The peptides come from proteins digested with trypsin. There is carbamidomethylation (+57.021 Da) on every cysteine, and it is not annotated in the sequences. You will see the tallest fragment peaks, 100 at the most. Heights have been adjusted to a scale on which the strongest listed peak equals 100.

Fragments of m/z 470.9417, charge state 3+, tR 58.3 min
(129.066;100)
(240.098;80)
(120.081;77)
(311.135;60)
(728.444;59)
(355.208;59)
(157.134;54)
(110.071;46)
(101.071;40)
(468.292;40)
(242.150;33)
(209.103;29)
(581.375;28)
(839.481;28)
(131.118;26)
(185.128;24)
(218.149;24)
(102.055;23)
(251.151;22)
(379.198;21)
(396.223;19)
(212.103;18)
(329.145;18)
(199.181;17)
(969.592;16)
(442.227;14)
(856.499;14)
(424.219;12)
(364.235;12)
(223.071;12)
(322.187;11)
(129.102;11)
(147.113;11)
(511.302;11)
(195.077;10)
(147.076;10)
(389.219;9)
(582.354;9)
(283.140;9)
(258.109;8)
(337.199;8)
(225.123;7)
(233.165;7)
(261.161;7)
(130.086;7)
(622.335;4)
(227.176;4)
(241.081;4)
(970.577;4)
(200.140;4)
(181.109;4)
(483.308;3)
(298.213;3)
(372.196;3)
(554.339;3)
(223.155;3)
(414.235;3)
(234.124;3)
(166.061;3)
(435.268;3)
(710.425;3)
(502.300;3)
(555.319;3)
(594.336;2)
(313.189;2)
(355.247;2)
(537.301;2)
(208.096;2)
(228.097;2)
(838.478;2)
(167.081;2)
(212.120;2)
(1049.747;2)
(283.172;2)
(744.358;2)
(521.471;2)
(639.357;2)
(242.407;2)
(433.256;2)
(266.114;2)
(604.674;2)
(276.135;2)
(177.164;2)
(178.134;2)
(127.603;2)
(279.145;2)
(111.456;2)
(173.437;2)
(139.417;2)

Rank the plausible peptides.
EQAILQFLLHAK (prob. 0.99)

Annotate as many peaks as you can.
imm. Q (101.07) | a1 (102.06) | imm. H (110.07) | imm. F (120.08) | y1-H2O (129.10) | y1-NH3 (130.09) | y1 (147.11) | internal AI-CO (157.13) | internal HA-CO (181.11) | internal AI (185.13) | internal IL-CO (199.18) | y2-H2O (200.14) | internal HA (209.10) | y2 (218.15) | internal LH-CO (223.16) | internal IL (227.18) | internal FL-CO (233.17) | b2-H2O (240.10) | b2-NH3 (241.08) | internal LQ (242.15) | internal LH (251.15) | b2 (258.11) | internal FL (261.16) | internal QF (276.14) | internal AIL (298.21) | b3-H2O (311.14) | internal QAI (313.19) | internal LHA (322.19) | b3 (329.15) | y3-H2O (337.20) | y3 (355.21) | internal LLH (364.24) | internal LQF (389.22) | a4 (414.24) | b4-H2O (424.22) | internal LLHA (435.27) | b4 (442.23) | y4 (468.29) | internal ILQF (502.30) | internal FLLH (511.30) | b5-H2O (537.30) | b5 (555.32) | y5 (581.38) | y6 (728.44) | y7-NH3 (839.48) | y7 (856.50) | y8 (969.59)

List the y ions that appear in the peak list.
y1, y2, y3, y4, y5, y6, y7 and y8.

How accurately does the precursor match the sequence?
The calculated m/z is 470.9416, so the error is +0.1 ppm.